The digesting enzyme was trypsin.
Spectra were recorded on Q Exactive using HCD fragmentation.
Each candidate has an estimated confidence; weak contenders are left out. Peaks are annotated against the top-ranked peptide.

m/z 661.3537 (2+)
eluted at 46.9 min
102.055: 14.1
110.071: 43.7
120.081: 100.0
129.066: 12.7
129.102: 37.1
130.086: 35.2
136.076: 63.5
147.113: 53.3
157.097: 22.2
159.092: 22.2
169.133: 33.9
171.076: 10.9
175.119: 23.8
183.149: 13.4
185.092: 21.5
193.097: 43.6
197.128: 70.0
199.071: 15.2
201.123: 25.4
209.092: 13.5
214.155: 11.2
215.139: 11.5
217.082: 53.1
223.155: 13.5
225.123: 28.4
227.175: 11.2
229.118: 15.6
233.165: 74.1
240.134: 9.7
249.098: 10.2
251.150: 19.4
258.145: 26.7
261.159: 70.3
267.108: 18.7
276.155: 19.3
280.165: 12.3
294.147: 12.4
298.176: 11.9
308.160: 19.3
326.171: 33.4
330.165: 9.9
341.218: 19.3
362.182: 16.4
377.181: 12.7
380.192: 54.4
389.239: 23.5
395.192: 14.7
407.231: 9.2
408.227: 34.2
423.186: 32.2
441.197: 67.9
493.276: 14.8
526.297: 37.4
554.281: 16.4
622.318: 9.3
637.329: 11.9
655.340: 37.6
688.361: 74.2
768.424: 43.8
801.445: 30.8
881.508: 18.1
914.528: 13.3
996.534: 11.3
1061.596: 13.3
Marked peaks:
ion	m/z
y1 +K	147.113
y2 +E	276.155
y3 +I	389.239
y4 +H	526.297
y5 +E	655.340
y6 +L	768.424
y7 +L	881.508
y8 +D	996.534
b2 +(-17.03)-QL	225.123
b3 +T	326.171
b4 +D	441.197
b5 +L	554.281
y1-H2O	129.102
y1-NH3	130.086
y2-H2O	258.145
y5-H2O	637.329
b3-H2O	308.160
b4-H2O	423.186
a2	197.128
a3	298.176
int. LTD	330.165
int. LEH-H2O	362.182
int. LEH	380.192
int. LLEH	493.276
imm. E	102.055
imm. H	110.071
Potential peptides:
- (-17.03)-QLTDLLEHIEK | near certain
Molecular formula: C59H96N14O20
Mass error: +0.2 ppm